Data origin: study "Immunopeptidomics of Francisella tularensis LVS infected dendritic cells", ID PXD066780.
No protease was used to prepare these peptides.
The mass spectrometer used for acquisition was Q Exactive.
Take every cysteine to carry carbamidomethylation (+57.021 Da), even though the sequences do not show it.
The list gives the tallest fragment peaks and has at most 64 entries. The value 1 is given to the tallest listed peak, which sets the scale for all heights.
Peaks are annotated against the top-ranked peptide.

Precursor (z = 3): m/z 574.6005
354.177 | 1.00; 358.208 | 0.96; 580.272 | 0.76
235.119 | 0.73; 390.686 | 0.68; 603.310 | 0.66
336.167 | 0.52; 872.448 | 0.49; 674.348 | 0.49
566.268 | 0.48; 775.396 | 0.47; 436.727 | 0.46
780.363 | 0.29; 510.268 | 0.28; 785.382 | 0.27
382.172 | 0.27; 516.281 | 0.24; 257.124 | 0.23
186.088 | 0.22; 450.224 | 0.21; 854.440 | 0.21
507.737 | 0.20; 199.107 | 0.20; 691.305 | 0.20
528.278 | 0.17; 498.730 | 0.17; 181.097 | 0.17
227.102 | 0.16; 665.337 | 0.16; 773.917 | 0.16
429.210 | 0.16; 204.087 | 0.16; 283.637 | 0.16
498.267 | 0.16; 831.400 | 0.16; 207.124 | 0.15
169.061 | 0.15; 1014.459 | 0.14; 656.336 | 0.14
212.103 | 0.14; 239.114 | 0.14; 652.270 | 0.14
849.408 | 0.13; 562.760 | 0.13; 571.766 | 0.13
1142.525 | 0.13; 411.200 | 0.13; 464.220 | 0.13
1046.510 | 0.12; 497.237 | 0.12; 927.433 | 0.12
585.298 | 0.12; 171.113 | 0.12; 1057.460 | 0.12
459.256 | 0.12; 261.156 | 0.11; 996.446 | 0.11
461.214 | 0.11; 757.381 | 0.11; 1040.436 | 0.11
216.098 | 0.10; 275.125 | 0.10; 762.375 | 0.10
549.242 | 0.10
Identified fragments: 257.124 [y2 +HT]; 354.177 [y3 +P]; 580.272 [y5 +PE]; 1057.460 [y9]; 429.210 [b4]; 566.268 [b5 +H]; 283.637 [b5 2+]; 665.337 [b6 +V]; 780.363 [b7 +D]; 390.686 [b7 2+]; 927.433 [b8 +F]; 464.220 [b8 2+]; 1014.459 [b9 +S]; 507.737 [b9 2+]; 1142.525 [b10 +Q]; 571.766 [b10 2+]; 239.114 [y2-H2O]; 336.167 [y3-H2O]; 691.305 [y6-NH3]; 1040.436 [y9-NH3]; 411.200 [b4-H2O]; 549.242 [b5-NH3]; 275.125 [b5-NH3 2+]; 382.172 [b7-NH3 2+]; 996.446 [b9-H2O]; 498.730 [b9-H2O 2+]; 562.760 [b10-H2O 2+]; 186.088 [internal-GQ]; 199.107 [internal-PE-CO]; 207.124 [internal-PH-CO]; 216.098 [internal-SQ]; 227.102 [internal-PE]; 235.119 [internal-PH]; 461.214 [internal-PEPH]
Candidate: KGQDHVDFSQPEPHT 99%
PTMs: none
Elemental formula: C74H108N22O26
Cleavages seen: 9 of 14
Protein: Semaphorin-7A (Sema7a, Q9QUR8)
Organism: Mus musculus
Order not fixed by the main ion series: K1-D4, P11-E12, H14-T15